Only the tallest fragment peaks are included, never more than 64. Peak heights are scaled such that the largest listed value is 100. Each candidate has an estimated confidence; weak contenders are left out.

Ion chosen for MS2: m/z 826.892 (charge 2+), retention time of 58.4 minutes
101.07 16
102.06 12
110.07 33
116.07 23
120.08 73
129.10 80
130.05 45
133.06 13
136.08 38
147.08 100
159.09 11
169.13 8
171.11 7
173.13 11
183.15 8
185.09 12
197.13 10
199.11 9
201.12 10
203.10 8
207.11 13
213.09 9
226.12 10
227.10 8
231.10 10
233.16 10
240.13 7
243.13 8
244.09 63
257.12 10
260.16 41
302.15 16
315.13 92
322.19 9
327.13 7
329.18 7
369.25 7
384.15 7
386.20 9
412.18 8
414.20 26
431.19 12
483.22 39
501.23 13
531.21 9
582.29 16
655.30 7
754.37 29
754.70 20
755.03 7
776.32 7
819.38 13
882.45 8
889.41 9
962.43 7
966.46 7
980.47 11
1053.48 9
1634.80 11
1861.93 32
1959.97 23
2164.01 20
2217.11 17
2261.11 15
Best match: DQAVSVSFGGTEGSALQ (confidence 99%)
Elemental formula: C69H109N19O28
Calculated mass: 1651.7689 Da
Bond coverage: 9 of 16
Neutral mass: 1651.769 Da
Fragment annotation: 102.06 imm(E), 120.08 imm(F), 130.05 y1-NH3, 147.08 y1, 171.11 int(AV), 203.10 int(TE-CO), 213.09 int(TE-H2O), 231.10 int(TE), 243.13 y2-NH3, 244.09 b2, 260.16 y2, 315.13 b3, 329.18 int(GSAL), 386.20 a4, 414.20 b4, 483.22 b5-H2O, 501.23 b5, 582.29 b6-H2O, 819.38 y9, 966.46 y10, 1053.48 y11

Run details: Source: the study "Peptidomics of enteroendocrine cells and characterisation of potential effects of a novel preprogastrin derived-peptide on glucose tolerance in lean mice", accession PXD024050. The analysed material came from Mus musculus. Enzyme: none (no digestion step). Data were collected on Q Exactive.